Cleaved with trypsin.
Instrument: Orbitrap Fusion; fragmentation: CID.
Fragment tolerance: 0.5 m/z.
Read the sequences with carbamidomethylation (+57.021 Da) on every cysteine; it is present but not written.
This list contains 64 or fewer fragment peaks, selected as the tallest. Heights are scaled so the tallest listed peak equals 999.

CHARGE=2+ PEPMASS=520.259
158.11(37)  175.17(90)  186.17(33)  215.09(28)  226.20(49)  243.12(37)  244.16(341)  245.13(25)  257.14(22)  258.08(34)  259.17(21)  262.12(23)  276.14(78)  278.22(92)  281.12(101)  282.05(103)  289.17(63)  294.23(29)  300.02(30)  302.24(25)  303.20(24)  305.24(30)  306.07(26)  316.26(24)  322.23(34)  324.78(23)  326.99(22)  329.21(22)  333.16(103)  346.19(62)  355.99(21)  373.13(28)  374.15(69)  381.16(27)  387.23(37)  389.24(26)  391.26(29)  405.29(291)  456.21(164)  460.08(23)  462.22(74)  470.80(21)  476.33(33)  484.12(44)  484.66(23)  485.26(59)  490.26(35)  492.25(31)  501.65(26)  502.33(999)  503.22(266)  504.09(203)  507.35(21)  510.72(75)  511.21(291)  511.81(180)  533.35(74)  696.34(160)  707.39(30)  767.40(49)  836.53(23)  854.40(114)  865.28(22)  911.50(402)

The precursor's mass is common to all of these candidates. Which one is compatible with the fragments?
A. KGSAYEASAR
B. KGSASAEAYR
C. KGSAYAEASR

Option C. Count the b and y ions that match: 12 for A, 11 for B and 16 for C.

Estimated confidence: 0.99
What each peak is:
- 175.17: y1
- 262.12: y2
- 333.16: y3
- 462.22: y4
- 533.35: y5
- 696.34: y6
- 767.40: y7
- 854.40: y8
- 911.50: y9
- 456.21: y9^2
- 186.17: b2
- 507.35: b5
- 707.39: b7
- 244.16: y2-H2O
- 490.26: b5-NH3
- 511.21: precursor-H2O^2